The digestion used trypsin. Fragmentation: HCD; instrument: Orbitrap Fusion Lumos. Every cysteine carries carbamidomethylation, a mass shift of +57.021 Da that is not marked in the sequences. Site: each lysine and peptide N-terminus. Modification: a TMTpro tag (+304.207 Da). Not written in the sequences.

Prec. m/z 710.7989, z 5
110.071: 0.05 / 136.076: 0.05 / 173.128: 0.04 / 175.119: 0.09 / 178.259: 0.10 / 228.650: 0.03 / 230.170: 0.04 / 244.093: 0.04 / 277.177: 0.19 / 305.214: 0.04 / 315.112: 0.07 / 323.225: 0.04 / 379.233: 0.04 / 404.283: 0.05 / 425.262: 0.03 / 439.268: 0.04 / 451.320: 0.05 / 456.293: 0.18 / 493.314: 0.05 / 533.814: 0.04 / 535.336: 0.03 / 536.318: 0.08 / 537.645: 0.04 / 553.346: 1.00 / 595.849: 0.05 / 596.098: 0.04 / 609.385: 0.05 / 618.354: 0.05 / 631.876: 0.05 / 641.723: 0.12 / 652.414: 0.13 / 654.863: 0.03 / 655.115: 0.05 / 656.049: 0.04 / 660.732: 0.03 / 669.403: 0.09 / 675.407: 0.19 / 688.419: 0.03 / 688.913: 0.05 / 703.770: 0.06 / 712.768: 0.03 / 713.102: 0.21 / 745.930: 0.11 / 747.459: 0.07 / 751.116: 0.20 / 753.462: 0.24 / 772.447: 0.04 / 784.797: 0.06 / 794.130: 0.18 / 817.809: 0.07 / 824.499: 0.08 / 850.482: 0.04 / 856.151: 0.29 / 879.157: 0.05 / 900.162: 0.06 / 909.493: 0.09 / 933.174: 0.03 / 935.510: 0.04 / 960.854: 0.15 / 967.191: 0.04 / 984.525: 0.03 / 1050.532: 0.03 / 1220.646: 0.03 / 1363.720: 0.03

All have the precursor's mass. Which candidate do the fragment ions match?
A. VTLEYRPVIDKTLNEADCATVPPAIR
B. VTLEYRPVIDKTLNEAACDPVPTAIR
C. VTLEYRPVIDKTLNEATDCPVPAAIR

A, which is VTLEYRPVIDKTLNEADCATVPPAIR. The number of matched b and y ions is 24 for A, 15 for B and 13 for C.

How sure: secure
Assignments: y1 = 175.119 | y4 = 456.293 | y4^2 = 228.650 | y5 = 553.346 | y5^2 = 277.177 | y6 = 652.414 | y7 = 753.462 | y8 = 824.499 | y9 = 984.525 | b1 = 404.283 | b4 = 747.459 | b6^2 = 533.814 | b8^2 = 631.876 | b9^2 = 688.419 | b10^2 = 745.930 | b11^3 = 641.723 | b12^3 = 675.407 | b13^3 = 713.102 | b14^3 = 751.116 | b15^3 = 794.130 | b16^3 = 817.809 | b17^3 = 856.151 | b18^3 = 909.493 | b19^3 = 933.174 | y4-NH3 = 439.268 | y5-NH3 = 536.318 | internal NE = 244.093 | internal PPAI = 379.233 | imm. Y = 136.076 | cleaved tag = 305.214